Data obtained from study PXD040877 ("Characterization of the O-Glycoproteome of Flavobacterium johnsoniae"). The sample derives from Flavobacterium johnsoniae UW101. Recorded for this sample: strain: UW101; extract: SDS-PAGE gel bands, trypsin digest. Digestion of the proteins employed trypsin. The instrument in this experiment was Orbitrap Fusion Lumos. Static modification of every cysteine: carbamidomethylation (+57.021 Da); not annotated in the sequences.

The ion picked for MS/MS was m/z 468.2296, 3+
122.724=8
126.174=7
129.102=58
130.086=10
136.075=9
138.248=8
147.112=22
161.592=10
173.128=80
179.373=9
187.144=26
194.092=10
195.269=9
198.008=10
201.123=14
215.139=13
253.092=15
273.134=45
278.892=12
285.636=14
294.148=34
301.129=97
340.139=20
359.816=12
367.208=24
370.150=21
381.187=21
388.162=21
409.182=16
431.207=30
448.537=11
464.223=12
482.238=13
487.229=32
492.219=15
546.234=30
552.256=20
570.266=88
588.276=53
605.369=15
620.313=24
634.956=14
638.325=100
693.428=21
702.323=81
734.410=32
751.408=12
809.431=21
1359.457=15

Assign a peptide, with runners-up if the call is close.
  HYSVTIGVDHM[Oxidation]K | very high, 99%

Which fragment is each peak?
129.102	y1-H2O
130.086	y1-NH3
136.075	imm. Y
147.112	y1
173.128	VT-CO internal
187.144	TI-CO internal
201.123	VT internal
215.139	TI internal
253.092	DH internal
273.134	a2
285.636	b5-H2O²⁺
294.148	y2
301.129	b2
367.208	y3-CH4SO
370.150	b3-H2O
388.162	b3
409.182	GVDH internal
431.207	y3
482.238	y4-CH4SO
487.229	b4
546.234	y4
570.266	b5-H2O
588.276	b5
638.325	y6-CH4SO
702.323	y6
751.408	y7-CH4SO

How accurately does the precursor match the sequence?
The theoretical value, m/z 468.2310, yields a relative error of -2.9 ppm.

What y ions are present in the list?
y1, y2, y3, y4 and y6.

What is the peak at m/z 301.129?
Identity of m/z 301.129: b2 - the first 2 residues (HY), charge 1+.